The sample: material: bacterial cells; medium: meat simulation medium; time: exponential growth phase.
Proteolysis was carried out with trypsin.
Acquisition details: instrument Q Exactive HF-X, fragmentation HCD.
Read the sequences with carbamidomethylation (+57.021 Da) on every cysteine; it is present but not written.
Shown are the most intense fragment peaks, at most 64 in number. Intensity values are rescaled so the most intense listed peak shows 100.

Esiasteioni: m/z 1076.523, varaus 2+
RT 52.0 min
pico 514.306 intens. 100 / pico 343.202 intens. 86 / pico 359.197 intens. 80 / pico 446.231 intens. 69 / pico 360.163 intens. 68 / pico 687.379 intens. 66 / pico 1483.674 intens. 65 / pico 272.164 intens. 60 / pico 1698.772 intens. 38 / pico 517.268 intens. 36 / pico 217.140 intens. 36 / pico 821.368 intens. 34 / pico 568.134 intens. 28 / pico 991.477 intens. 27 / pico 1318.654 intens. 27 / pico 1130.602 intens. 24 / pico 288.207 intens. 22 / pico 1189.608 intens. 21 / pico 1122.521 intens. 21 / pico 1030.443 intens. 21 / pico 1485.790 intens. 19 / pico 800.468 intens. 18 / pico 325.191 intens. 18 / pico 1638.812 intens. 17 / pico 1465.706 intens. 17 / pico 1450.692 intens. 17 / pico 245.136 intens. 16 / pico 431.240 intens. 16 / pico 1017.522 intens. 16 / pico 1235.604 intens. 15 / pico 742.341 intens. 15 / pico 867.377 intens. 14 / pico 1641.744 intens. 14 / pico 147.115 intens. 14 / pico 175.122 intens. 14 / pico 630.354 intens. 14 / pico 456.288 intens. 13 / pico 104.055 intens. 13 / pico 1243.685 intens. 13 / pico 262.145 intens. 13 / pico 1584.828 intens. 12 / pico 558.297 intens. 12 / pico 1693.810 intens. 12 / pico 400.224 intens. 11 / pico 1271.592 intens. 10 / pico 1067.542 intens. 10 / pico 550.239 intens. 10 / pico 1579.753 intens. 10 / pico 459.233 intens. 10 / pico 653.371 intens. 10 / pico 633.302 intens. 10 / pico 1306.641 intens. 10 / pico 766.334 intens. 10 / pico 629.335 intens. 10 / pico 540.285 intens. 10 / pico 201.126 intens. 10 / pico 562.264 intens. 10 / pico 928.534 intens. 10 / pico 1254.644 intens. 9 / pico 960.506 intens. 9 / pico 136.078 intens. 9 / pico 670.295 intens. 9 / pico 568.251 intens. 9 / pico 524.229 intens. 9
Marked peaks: y1 +K (147.115), y2 +D (262.145), y3 +P (359.197), y4 +S (446.231), y5 +A (517.268), y6 +L (630.354), y7 +G (687.379), y8 +I (800.468), y9 +Q (928.534), y11 +NM[+15.9949] (1189.608), y12 +E (1318.654), y13 +F (1465.706), y14 +N (1579.753), y15 +N (1693.810), b2 +MI (245.136), b3 +D (360.163), b4 +V (459.233), y12-CH4SO (1254.644), b6-NH3 (670.295), a2 (217.140), a4 (431.240), internal LAS (272.164), M immonium (104.055)
Candidates:
- MIDVNNFENM[+15.9949]QIGLASPDK (99%)
PTMs: oxidation on M10 | Formula: C91H146N24O32S2 | Share of listed intensity explained: 44% | Bonds covered: 16 of 18 | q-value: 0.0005 | Residues whose order the peaks leave open: M1-I2, N9-M10